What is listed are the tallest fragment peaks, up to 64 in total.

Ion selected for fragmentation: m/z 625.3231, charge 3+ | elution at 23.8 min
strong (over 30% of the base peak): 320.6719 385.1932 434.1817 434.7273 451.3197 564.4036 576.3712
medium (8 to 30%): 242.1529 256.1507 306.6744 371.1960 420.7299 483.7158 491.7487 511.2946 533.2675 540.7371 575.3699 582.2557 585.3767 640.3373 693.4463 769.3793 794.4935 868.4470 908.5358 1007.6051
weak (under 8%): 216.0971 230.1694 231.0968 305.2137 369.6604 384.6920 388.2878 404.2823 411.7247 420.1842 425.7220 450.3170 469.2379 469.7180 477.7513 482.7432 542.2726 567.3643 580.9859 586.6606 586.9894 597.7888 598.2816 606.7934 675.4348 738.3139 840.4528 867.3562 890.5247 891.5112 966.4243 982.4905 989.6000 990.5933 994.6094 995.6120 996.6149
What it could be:
#1 [TMTpro]-S[Phospho]HEEVNTELK[TMTpro] [confident]
PTMs: a TMTpro tag on the N-terminus, phosphorylation on S1 and a TMTpro tag on K10
Formula: C65[13C]14H131N16[15N]4O29P
Theoretical neutral mass: 1872.9480 Da
Precursor mass error: -0.3 ppm
Intensity explained: 67%
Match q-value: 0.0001
Source protein: Integrator complex subunit 6 (INTS6, Q9UL03)
Position in protein: 804-813
Organism: Homo sapiens
Observed mass: 1872.947 Da
Order not shown by the fragments: S1-E3
Peak assignments: 451.3197 y1; 564.4036 y2; 693.4463 y3; 794.4935 y4; 908.5358 y5; 1007.6051 y6; 738.3139 b3; 369.6604 b3^2; 867.3562 b4; 434.1817 b4^2; 966.4243 b5; 483.7158 b5^2; 540.7371 b6^2; 675.4348 y3-H2O; 890.5247 y5-H2O; 891.5112 y5-NH3; 989.6000 y6-H2O; 511.2946 b2-H3PO4; 256.1507 b2-H3PO4^2; 640.3373 b3-H3PO4; 320.6719 b3-H3PO4^2; 769.3793 b4-H3PO4; 385.1932 b4-H3PO4^2; 868.4470 b5-H3PO4; 434.7273 b5-H3PO4^2; 982.4905 b6-H3PO4; 491.7487 b6-H3PO4^2; 542.2726 b7-H3PO4^2; 582.2557 b7-H2O^2; 606.7934 b8-H3PO4^2; 216.0971 internal NT; 231.0968 internal TE; 305.2137 whole tag

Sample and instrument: This one is from Homo sapiens. Conditions of this sample: extract: phosphopeptide enrichment (Fe-NTA). Peptides were generated by digestion with trypsin. Instrument and fragmentation method: Orbitrap Fusion Lumos, HCD.